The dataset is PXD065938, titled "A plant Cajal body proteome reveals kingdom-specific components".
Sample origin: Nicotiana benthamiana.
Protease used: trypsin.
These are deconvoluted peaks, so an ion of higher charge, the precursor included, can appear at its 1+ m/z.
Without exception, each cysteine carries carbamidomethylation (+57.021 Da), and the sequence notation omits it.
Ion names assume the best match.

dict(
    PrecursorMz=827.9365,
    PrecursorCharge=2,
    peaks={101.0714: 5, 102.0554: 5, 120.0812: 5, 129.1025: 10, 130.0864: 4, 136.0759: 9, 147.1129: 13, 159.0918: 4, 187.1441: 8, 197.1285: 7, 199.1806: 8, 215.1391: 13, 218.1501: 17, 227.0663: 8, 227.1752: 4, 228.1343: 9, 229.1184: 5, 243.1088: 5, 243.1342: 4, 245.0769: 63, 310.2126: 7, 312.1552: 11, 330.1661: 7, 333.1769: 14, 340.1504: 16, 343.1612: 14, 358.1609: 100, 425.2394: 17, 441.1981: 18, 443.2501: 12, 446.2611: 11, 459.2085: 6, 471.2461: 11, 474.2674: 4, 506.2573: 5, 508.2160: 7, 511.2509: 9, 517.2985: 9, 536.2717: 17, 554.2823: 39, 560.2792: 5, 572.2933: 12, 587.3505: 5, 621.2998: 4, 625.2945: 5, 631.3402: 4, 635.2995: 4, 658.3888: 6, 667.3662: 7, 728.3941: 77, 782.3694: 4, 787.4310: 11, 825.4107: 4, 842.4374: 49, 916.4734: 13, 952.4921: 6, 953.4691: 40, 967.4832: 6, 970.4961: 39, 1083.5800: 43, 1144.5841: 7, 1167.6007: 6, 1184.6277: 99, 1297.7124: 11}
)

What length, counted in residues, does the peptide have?
A total of 15 residues.

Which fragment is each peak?
immonium Q: 101.0714
a1: 102.0554
y1-H2O: 129.1025
y1-NH3: 130.0864
y1: 147.1129
int(IT-CO): 187.1441
int(IT-H2O): 197.1285
int(LI-CO): 199.1806
int(IT): 215.1391
y2: 218.1501
b2-H2O: 227.0663
int(LI): 227.1752
int(DL): 229.1184
int(QN): 243.1088
b2: 245.0769
a3: 330.1661
y3: 333.1769
b3-H2O: 340.1504
b3: 358.1609
a4: 443.2501
y4: 446.2611
b4: 471.2461
int(PNALD): 511.2509
y5: 517.2985
b5-H2O: 554.2823
b5: 572.2933
y6: 631.3402
b6-H2O: 667.3662
y7: 728.3941
y8-NH3: 825.4107
y8: 842.4374
y9-H2O: 952.4921
y9-NH3: 953.4691
y9: 970.4961
y10: 1083.5800
y11-NH3: 1167.6007
y11: 1184.6277
y12: 1297.7124

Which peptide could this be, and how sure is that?
EDLITIQNPNALDAK
Confidence: 0.99
Competing matches: none found